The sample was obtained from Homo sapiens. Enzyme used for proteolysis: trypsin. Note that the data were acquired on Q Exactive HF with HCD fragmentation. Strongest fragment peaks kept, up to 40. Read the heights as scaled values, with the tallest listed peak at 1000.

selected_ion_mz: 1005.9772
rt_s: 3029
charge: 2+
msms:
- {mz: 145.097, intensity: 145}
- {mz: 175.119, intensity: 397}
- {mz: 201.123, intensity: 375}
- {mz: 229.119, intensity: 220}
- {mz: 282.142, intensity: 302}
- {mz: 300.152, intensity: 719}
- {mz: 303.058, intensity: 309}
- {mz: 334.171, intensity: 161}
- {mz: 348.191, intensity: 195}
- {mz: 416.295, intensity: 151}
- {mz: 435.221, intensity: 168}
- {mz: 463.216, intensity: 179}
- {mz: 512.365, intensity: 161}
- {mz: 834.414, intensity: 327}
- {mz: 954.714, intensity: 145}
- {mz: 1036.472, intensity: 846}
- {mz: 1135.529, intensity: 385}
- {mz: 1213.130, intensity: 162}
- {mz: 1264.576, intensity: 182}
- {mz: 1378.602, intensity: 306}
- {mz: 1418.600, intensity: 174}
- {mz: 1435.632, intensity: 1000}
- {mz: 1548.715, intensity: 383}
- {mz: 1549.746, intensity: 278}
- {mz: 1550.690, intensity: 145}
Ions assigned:
  175.119 y1+
  416.295 y3+
  834.414 y6+
  1036.472 y8+
  1135.529 y9+
  1264.576 y10+
  1378.602 y11+
  1548.715 y13+
  229.119 b2+
  300.152 b3+
  463.216 b4+
  1435.632 b13+
  282.142 b3-H2O+
  1418.600 b13-NH3+
  201.123 a2+
  435.221 a4+
  348.191 internal-AYL
Hits:
  EVAYLGNEVSDEEC[Carbamidomethyl]LKR (0.99)
PTMs: carbamidomethylation on C14
Calculated mass: 2009.9364 Da
Error: +1.7 ppm
Explained intensity: 81%
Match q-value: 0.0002
Species: Homo sapiens
Measured neutral mass: 2009.940 Da
Residues whose order the peaks leave open: E1-V2, L5-G6, S10-D11, L15-K16